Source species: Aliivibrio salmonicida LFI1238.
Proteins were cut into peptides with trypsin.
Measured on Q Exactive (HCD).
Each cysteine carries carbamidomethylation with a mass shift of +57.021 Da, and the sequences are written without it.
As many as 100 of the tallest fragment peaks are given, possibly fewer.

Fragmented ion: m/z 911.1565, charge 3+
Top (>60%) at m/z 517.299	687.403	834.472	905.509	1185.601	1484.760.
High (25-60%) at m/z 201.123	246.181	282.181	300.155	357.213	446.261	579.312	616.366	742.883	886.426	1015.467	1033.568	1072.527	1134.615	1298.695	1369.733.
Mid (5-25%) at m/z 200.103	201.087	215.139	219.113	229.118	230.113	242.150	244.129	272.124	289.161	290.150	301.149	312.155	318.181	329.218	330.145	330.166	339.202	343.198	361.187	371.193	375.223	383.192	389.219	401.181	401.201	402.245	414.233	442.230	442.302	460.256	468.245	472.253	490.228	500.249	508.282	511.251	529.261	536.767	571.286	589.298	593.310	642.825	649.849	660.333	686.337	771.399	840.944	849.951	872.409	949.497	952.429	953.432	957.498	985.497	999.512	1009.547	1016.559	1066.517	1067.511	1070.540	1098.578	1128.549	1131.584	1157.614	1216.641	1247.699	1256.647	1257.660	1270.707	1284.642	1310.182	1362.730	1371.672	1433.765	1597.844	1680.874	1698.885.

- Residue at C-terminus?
  K, that is, lysine.

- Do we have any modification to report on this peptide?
  No, none.

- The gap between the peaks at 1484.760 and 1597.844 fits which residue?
  Gap 113.084: leucine or isoleucine (L/I), residue mass 113.084.

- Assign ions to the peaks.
  246.181 y2; 375.223 y3; 446.261 y4; 517.299 y5; 616.366 y6; 687.403 y7; 834.472 y8; 905.509 y9; 1033.568 y10; 1134.615 y11; 1247.699 y12; 1362.730 y13; 1433.765 y14; 1009.547 y19(2+); 1131.584 y21(2+); 1216.641 y23(2+); 201.123 b2; 357.213 b4; 957.498 b9; 1072.527 b10; 536.767 b10(2+); 1185.601 b11; 593.310 b11(2+); 1298.695 b12; 649.849 b12(2+); 1369.733 b13; 1484.760 b14; 742.883 b14(2+); 1597.844 b15; 1698.885 b16; 849.951 b16(2+); 949.497 b18(2+); 508.282 y10-H2O(2+); 1257.660 y24-NH3(2+); 282.181 b3-H2O; 339.202 b4-H2O; 1680.874 b16-H2O; 840.944 b16-H2O(2+); 329.218 a4; 1157.614 a11; 1270.707 a12; 200.103 int(QA); 201.087 int(AE); 215.139 int(LT); 219.113 int(AF); 229.118 int(DL); 230.113 int(TQ); 242.150 int(AVA); 244.129 int(SVG); 272.124 int(AAE); 290.150 int(AFA); 300.155 int(GLE); 301.149 int(TQA); 312.155 int(DLT-H2O); 318.181 int(FAV); 330.166 int(DLT); 343.198 int(LTQ); 371.193 int(VAAE); 389.219 int(AFAV); 401.201 int(ADLT); 414.233 int(LTQA); 472.253 int(SRDL)

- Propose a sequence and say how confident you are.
  1. ISVGLEDSRDLIADLTQAFAVAAEVK [0.99]

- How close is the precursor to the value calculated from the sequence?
  Calculation gives m/z 911.1553, hence an error of +1.4 ppm.

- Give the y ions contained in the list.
  y2, y3, y4, y5, y6, y7, y8, y9, y10, y11, y12, y13, y14, y19, y21 and y23.

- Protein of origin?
  Cystathionine gamma-synthase (O-succinylhomoserin (Thiol)-lyase) (metB, B6EMM7), residues 363 to 388.